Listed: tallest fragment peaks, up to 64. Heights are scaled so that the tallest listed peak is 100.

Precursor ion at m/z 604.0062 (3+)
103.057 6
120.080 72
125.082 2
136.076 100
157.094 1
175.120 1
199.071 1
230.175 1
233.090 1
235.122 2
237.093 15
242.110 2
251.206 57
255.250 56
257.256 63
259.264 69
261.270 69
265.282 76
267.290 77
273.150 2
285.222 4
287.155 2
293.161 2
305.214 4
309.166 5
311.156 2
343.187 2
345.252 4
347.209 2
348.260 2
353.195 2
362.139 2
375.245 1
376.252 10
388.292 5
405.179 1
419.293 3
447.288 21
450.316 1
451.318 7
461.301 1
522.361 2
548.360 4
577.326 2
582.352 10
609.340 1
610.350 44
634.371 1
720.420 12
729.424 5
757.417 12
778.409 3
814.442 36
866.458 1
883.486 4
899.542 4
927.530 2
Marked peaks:
m/z 451.318: y1 +K(tmtpro)
m/z 522.361: y2 +A
m/z 720.420: y4 +N(-nh3)T
m/z 883.486: y5 +Y
m/z 376.252: b1 +(tmtpro)-A
m/z 447.288: b2 +A
m/z 610.350: b3 +Y
m/z 757.417: b4 +F
m/z 814.442: b5 +G
m/z 927.530: b6 +I
m/z 866.458: y5-NH3
m/z 348.260: a1
m/z 419.293: a2
m/z 582.352: a3
m/z 729.424: a4
m/z 120.080: imm. F
m/z 136.076: imm. Y
m/z 305.214: cleaved tag
Best candidate: (tmtpro)-AAYFGIYN(-nh3)TAK(tmtpro)
P(correct): 70%
Precursor neutral mass: 1808.997 Da

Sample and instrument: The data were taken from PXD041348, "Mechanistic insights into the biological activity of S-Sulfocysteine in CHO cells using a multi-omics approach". The analysed material came from Cricetulus griseus. Cell pellets lysed in RIPA, reduced/alkylated, on-bead trypsin digestion (KingFisher), TMTpro 16plex labeling, mixed, high-pH reversed-phase fractionation; nanoLC on Aurora C18 column with timsTOF Pro in DDA-PASEF positive mode. Conditions of this sample: run type: fraction series; strain: CHO-K1 GS; material: cells; extract: tryptic peptides, high pH reversed-phase fraction; fraction: fraction 3. Enzyme: trypsin. Instrument: timsTOF Pro.